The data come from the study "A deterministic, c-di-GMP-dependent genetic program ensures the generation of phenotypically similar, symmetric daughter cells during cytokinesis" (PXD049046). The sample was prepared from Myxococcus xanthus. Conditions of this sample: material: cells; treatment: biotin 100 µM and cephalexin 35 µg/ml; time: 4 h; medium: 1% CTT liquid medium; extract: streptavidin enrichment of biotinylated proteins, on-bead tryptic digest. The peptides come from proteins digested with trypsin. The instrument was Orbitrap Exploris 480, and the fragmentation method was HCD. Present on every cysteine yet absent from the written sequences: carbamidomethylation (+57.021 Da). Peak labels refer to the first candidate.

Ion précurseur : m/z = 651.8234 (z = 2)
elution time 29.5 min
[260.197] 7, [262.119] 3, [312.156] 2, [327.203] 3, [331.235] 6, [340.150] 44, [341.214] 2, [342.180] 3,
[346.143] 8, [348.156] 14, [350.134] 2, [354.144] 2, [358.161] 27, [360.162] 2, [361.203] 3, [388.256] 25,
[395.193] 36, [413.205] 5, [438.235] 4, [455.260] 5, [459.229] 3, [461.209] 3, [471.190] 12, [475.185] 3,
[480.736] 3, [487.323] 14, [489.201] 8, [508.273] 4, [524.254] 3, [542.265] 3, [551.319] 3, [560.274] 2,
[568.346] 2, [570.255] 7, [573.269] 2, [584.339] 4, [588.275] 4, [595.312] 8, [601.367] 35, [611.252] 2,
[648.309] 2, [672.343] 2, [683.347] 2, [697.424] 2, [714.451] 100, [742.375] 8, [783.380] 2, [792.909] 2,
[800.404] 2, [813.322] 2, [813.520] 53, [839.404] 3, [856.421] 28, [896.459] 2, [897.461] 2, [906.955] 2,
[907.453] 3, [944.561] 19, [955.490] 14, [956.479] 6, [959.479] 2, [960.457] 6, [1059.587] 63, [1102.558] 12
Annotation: 361.203 (y3), 508.273 (y4), 595.312 (y5), 742.375 (y6), 856.421 (y7), 955.490 (y8), 1102.558 (y9), 348.156 (b3), 839.404 (y7-17)
Matches:
  AEFVNFSFDVK (90%)
Modified residues: none
Calculated monoisotopic mass: 1301.6292 Da
Precursor error: +2.3 ppm
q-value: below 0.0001
Precursor neutral mass: 1301.632 Da
Residues whose order the peaks leave open: A1-E2, D9-K11
Probably co-isolated: EIDMVLNVGALK/2 at m/z 651.36, with 260.197 (y2), 331.235 (y3), 358.161 (b3), 388.256 (y4), 487.323 (y5), 489.201 (b4), 601.367 (y6), 714.451 (y7), 813.520 (y8), 944.561 (y9), 1059.587 (y10)